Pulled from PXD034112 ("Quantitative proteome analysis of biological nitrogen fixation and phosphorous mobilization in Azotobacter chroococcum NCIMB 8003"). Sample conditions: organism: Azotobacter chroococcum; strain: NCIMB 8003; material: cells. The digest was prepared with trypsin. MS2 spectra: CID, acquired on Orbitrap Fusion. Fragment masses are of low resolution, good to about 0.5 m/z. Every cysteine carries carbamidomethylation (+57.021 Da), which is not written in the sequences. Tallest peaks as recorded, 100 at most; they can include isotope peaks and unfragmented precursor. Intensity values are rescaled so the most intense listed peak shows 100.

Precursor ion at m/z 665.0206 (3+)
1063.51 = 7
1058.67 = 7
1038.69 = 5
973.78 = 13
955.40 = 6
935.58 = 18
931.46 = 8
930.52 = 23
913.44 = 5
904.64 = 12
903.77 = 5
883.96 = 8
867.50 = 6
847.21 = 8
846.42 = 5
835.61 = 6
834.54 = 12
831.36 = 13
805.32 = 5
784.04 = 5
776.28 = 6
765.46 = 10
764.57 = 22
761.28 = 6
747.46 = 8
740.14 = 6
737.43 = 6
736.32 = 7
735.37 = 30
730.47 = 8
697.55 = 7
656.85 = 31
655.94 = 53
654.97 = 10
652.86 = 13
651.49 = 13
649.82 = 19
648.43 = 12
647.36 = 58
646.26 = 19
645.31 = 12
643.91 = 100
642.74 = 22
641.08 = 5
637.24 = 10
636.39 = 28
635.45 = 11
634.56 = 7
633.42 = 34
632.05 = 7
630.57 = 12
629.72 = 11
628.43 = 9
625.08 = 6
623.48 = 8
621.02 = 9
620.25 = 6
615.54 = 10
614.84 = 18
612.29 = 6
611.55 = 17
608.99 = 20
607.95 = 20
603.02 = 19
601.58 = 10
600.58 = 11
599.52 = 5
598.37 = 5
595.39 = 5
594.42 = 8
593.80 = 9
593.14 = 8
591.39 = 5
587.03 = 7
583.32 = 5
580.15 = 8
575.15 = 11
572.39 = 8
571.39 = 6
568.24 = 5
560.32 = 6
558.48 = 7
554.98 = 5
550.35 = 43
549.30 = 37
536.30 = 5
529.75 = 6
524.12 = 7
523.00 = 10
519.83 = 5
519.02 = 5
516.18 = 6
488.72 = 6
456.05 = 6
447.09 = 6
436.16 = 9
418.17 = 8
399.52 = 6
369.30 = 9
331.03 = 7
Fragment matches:
549.30: y(5)
583.32: b(5)
621.02: b(11)-H2O(2+)
636.39: y(6)
637.24: y(6) isotope
730.47: b(6)
735.37: y(7)
736.32: y(7) isotope
834.54: y(8)
835.61: y(8) isotope
913.44: b(8)-NH3
930.52: b(8)
931.46: b(8) isotope
935.58: y(9)
1058.67: b(9)
Putative peptide: IRNAQM(ox)AEKTVVSMPSSK
Confidence: 99%
Calculated mass: 1992.0132 Da; Error: +13.4 ppm